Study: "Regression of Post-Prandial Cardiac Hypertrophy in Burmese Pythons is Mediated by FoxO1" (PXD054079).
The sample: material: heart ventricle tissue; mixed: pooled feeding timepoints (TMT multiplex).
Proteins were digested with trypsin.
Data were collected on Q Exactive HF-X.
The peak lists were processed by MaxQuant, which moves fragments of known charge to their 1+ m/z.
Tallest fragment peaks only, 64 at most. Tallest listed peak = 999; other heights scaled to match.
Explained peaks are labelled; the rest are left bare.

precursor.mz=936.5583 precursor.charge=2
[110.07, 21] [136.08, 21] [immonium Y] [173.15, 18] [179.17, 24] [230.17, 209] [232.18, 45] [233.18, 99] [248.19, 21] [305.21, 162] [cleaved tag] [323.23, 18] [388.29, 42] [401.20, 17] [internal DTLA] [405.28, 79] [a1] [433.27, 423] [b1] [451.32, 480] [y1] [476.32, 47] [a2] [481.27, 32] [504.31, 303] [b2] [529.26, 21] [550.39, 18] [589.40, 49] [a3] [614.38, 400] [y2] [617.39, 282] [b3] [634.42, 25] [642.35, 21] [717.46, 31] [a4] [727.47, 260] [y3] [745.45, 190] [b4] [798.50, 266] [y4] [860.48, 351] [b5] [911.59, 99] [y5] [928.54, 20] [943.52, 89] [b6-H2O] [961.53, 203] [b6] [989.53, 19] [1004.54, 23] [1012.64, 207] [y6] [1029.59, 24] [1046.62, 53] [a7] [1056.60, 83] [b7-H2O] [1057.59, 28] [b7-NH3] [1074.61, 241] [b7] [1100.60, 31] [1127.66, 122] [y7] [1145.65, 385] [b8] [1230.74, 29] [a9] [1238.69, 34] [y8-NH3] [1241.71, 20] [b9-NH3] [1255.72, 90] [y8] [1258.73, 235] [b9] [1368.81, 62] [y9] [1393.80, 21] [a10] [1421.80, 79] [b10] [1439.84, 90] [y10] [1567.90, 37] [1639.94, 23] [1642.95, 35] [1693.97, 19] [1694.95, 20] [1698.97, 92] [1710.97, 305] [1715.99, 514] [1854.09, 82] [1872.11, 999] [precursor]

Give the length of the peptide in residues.
Its length is 11 residues.

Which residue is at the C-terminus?
K (lysine).

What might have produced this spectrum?
(+304.21)-QALQDTLALYK(+304.21) [firm]

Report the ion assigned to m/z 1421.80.
m/z 1421.80 is labelled b10, which refers to the first 10 residues (QALQDTLALY), charge 1+.

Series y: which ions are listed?
y1, y2, y3, y4, y5, y6, y7, y8, y9 and y10.

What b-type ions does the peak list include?
b1, b2, b3, b4, b5, b6, b7, b8, b9 and b10.